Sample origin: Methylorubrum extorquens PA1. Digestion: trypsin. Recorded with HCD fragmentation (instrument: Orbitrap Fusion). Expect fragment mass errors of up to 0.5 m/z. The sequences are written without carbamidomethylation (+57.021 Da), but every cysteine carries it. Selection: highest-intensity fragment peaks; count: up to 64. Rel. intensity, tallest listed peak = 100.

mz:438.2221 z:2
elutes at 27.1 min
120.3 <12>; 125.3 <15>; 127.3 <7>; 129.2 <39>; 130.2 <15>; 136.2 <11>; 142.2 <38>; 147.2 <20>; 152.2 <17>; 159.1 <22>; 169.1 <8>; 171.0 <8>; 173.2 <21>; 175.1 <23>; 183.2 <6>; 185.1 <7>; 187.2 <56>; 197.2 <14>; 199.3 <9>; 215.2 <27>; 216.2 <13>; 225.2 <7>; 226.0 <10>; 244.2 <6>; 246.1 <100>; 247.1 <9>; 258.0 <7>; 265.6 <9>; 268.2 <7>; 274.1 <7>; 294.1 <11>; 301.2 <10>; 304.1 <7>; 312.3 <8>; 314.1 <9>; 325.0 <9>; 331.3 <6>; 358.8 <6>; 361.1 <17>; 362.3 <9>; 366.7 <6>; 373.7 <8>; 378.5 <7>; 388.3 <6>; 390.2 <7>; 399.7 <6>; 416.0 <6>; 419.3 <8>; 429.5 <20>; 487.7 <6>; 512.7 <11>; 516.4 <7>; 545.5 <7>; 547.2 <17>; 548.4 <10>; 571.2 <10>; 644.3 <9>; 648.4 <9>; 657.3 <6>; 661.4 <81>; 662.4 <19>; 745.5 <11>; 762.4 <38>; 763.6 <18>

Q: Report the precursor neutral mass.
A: Computed: 874.430 Da. Method: (m/z − 1.00728) × 2.

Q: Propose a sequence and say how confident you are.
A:
  LTNWDAR | confident, 99%

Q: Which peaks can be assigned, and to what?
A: 246.1: y2; 661.4: y5; 187.2: a2; 762.4: y6; 215.2: b2; 175.1: y1; 159.1: imm(W); 429.5: p-H2O^2+; 662.4: y5 isotope; 763.6: y6 isotope; 361.1: y3; 547.2: y4; 197.2: b2-H2O; 301.2: a3; 312.3: b3-NH3; 274.1: y4^2+; 331.3: y5^2+

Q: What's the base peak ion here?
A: Peak m/z 246.1 -> y2: the last 2 residues (AR), charge 1+.

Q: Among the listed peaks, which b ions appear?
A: b2.